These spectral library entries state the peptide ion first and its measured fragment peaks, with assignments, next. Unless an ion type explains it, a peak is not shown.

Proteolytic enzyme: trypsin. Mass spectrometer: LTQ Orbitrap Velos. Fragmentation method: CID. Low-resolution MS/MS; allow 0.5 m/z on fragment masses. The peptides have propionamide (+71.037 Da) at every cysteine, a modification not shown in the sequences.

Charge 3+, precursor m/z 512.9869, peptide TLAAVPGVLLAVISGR
- 609.86  1000 = b13++
- 653.67  956 = b14++
- 468.40  674 = b10++
- 432.32  636 = y4
- 531.46  612 = y5
- 662.11  558 = y14++
- 503.83  527 = b11++
- 232.17  518 = y2
- 553.25  485 = b6 or b12++
- 602.45  411 = y6
- 319.15  341 = y3
- 411.76  240 = b9++
- 484.08  238 = y10-H2O++
- 541.27  210 = y11++
- 822.65  190 = b9
- 433.30  185 = y4 isotope
- 187.18  177 = a2
- 456.36  174 = b5
- 357.20  115 = b4
- 591.17  95 = y12++
- 1105.77  93 = b12
- 935.65  93 = b10
- 532.39  88 = y5 isotope
- 715.66  82 = y7
- 1006.66  78 = b11
Probability correct: 99%

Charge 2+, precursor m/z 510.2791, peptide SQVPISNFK
- 705.39  1000 = y6
- 500.98  338 = prec-H2O++
- 216.03  311 = b2
- 315.10  299 = b3
- 804.48  247 = y7
- 706.38  197 = y6 isotope
- 805.50  71 = y7 isotope
- 199.11  47 = b2-NH3
- 297.18  24 = b3-H2O
- 495.23  23 = y4
Probability correct: 90%

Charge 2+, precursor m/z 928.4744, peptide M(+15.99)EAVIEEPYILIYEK
- 1296.67  1000 = y10
- 1409.77  986 = y11
- 1410.79  684 = y11 isotope
- 1038.60  615 = y8
- 1297.70  599 = y10 isotope
- 1167.66  530 = y9
- 1168.66  343 = y9 isotope
- 1039.60  323 = y8 isotope
- 447.20  273 = b4
- 1508.84  237 = y12
- 818.34  233 = b7
- 1509.83  206 = y12 isotope
- 348.06  203 = b3
- 560.31  174 = b5
- 665.47  167 = y5
- 1417.80  157 = b12
- 689.32  154 = b6
- 1579.86  128 = y13
- 439.23  120 = y3
- 419.21  100 = a4
- 1304.68  98 = b11
- 819.29  88 = b7 isotope
- 1418.83  78 = b12 isotope
- 1305.73  73 = b11 isotope
- 552.44  67 = y4
- 277.11  60 = b2
- 666.39  54 = y5 isotope
- 800.42  52 = b7-H2O
Probability correct: 99%

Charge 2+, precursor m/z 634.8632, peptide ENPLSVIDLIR
- 513.34  1000 = y9++
- 815.57  583 = y7
- 1025.72  494 = y9
- 728.55  446 = y6
- 401.31  417 = y3
- 516.37  386 = y4
- 436.21  219 = b4-H2O
- 622.41  208 = b6-H2O
- 735.44  152 = b7-H2O
- 629.45  150 = y5
- 626.14  109 = prec-H2O++
- 623.22  90 = b6-H2O isotope
- 753.60  82 = b7
- 288.17  79 = y2
- 408.21  76 = y7++
- 850.58  73 = b8-H2O
- 244.05  68 = b2
- 729.58  63 = y6 isotope
- 1094.60  61 = b10
- 570.49  57 = y10++
- 323.16  55 = b3-H2O
Probability correct: 99%